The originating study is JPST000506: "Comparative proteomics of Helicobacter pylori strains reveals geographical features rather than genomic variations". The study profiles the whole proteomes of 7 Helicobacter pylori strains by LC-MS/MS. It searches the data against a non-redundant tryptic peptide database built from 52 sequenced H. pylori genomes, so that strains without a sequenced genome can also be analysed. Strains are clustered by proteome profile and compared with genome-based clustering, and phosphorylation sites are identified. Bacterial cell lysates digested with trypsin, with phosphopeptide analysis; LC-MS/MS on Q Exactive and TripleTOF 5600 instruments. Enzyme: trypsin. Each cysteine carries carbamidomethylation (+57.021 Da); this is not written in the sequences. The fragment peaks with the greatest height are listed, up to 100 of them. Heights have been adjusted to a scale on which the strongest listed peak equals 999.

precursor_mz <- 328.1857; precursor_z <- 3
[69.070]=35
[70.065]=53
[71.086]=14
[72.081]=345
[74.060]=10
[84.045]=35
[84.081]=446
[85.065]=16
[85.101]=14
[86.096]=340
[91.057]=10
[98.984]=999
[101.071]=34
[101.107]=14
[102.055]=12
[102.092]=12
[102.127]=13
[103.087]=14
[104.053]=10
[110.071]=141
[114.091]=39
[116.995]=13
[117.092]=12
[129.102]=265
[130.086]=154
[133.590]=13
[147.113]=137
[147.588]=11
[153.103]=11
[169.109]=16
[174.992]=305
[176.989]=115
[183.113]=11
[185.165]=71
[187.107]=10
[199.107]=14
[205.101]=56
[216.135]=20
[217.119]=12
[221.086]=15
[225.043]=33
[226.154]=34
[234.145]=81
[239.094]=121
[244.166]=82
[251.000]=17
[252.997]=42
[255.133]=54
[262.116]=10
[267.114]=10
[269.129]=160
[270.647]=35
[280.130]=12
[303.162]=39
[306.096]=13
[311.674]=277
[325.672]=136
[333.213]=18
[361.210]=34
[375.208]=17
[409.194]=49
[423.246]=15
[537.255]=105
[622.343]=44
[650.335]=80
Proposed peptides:
- HRDQIVSK (0.99)
Modified residues: none; Elemental formula: C41H71N15O13; Theoretical neutral mass: 981.5356 Da; Precursor error: -0.3 ppm; Share of listed intensity explained: 51%; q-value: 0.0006
Peak annotations: 72.081 is immonium V; 74.060 is y1^2+; 84.045 is immonium Q-NH3; 84.081 is immonium K-NH3; 86.096 is immonium L/I; 101.071 is immonium Q; 101.107 is immonium K; 110.071 is immonium H; 129.102 is y1-H2O; 130.086 is y1-NH3; 147.113 is y1; 147.588 is b2^2+; 205.101 is b3^2+; 216.135 is y2-H2O; 217.119 is y2-NH3; 234.145 is y2; 269.129 is b4^2+; 325.672 is b5^2+; 333.213 is y3; 375.208 is b6^2+; 409.194 is b3; 423.246 is y7^2+; 537.255 is b4; 622.343 is a5; 650.335 is b5